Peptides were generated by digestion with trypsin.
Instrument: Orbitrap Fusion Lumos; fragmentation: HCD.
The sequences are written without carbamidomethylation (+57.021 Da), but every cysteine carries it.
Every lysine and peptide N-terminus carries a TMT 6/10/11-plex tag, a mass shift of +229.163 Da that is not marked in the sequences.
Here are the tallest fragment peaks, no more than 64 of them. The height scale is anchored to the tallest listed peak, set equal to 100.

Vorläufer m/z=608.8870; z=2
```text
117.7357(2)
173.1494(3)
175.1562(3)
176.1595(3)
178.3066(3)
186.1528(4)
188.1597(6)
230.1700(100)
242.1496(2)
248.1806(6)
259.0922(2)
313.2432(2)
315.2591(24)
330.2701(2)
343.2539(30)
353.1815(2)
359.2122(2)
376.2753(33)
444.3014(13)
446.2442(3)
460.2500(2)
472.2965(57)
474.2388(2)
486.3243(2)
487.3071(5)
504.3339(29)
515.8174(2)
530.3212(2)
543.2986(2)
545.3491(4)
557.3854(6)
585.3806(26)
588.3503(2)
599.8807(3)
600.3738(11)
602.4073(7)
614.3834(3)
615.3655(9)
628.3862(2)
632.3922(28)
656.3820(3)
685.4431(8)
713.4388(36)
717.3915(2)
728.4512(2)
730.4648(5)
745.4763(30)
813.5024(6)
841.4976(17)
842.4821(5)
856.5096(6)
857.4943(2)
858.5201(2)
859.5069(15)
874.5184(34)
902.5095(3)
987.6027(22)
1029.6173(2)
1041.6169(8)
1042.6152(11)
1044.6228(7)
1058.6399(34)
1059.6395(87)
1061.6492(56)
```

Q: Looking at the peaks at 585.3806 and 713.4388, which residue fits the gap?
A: The distance between the peaks is 128.0582, which fits the residue mass of glutamine (Q), 128.0586.

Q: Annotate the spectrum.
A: 376.2753 [y1 +K]; 504.3339 [y3 +AG]; 632.3922 [y4 +Q]; 745.4763 [y5 +L]; 874.5184 [y6 +E]; 343.2539 [b1 +L]; 472.2965 [b2 +E]; 585.3806 [b3 +L]; 713.4388 [b4 +Q]; 841.4976 [b6 +AG]; 486.3243 [y3-H2O]; 487.3071 [y3-NH3]; 614.3834 [y4-H2O]; 615.3655 [y4-NH3]; 728.4512 [y5-NH3]; 856.5096 [y6-H2O]; 857.4943 [y6-NH3]; 315.2591 [a1]; 444.3014 [a2]; 557.3854 [a3]; 685.4431 [a4]; 813.5024 [a6]; 599.8807 [parent-H2O++]; 600.3738 [parent-NH3++]; 242.1496 [internal-LQ]; 230.1700 [cleaved tag]

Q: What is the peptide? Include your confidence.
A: LELQAGK [0.98]

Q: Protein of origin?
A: Glucosidase 2 subunit beta (Prkcsh, O08795), residues 160 to 166.

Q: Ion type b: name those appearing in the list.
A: b1, b2, b3, b4 and b6.